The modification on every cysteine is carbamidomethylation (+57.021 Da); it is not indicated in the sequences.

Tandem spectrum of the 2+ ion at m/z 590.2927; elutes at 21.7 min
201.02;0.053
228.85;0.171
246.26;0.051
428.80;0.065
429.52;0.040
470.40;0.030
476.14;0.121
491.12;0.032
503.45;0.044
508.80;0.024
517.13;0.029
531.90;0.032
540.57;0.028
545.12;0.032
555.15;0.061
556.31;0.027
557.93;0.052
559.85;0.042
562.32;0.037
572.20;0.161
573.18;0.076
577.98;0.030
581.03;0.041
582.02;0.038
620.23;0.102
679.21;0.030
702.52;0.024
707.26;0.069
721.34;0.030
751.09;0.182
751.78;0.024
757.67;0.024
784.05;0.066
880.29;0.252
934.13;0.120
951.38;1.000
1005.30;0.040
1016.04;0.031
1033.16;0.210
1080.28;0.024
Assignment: VEAEMM[Oxidation]NIVK [probable, 95%]
Modified residues: oxidation on M6
Monoisotopic mass: 1178.5675 Da
Precursor error: +2.8 ppm
Matched intensity: 67%
Protein: Threonine--tRNA ligase (thrS, A0A2T5IQX5)
Protein positions: 122-131
Precursor neutral mass: 1178.571 Da
Peak annotations: 951.38 [y(8)] | 880.29 [y(7)] | 1033.16 [b(9)] | 751.09 [y(6)] | 228.85 [b(2)] | 476.14 [y(8)²⁺] | 934.13 [b(8)] | 620.23 [y(5)] | 707.26 [b(6)] | 201.02 [a(2)] | 1005.30 [a(9)] | 540.57 [y(9)²⁺] | 1080.28 [y(9)]

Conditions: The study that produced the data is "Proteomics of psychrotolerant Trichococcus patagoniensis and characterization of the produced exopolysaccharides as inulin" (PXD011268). Material from Trichococcus patagoniensis was analysed. The sample: strain: DSM 18806T; material: cells; treatment: growth at 0 °C; extract: French press lysate, in-gel tryptic digest; fraction: gel slice b. The peptides come from proteins digested with trypsin. Instrument: LTQ Orbitrap, CID. Expect fragment mass errors of up to 0.5 m/z.